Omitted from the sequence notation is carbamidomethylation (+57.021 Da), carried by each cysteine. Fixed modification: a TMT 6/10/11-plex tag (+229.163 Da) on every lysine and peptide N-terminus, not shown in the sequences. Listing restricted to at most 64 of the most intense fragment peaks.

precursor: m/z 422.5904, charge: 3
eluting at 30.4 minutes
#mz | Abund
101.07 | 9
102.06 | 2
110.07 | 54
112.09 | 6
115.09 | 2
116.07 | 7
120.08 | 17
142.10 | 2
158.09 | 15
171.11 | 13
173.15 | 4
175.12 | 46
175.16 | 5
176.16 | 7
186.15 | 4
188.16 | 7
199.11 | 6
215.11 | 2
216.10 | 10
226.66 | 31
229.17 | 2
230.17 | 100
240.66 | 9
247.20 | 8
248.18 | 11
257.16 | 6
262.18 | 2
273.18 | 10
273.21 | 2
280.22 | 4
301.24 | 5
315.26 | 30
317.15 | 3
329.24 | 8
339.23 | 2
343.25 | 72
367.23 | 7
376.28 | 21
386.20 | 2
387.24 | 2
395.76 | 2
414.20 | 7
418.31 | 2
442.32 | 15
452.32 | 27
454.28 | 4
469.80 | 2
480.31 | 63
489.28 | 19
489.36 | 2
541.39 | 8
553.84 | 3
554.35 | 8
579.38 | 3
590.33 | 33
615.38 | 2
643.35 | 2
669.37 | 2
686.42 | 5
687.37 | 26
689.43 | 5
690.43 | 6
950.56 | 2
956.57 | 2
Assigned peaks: 175.12 y1+; 489.28 y4+; 590.33 y5+; 687.37 y6+; 343.25 b1+; 480.31 b2+; 240.66 b2++; 579.38 b3+; 158.09 y1-NH3+; 257.16 y2-NH3+; 669.37 y6-H2O+; 315.26 a1+; 452.32 a2+; 171.11 PT-CO internal; 199.11 PT internal; 216.10 SQ internal; 317.15 TSQ internal; 414.20 PTSQ internal; 101.07 imm Q; 110.07 imm H; 112.09 imm R-NH3; 230.17 cleaved tag
Candidate: LHVPTSQVR
How sure: very strong, 99%
Lower-ranked matches: none close
Formula: C53[13C]4H97N16[15N]O15
Calculated mass: 1264.7455 Da
Error: +3.1 ppm
Cleavages seen: 6 of 8
Source protein: Myotilin (Myot, Q9JIF9)
Organism: Mus musculus

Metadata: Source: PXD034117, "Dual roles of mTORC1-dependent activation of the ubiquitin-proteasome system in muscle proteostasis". The sample comes from Mus musculus. For digestion, trypsin was used. The mass spectrometer was Q Exactive HF.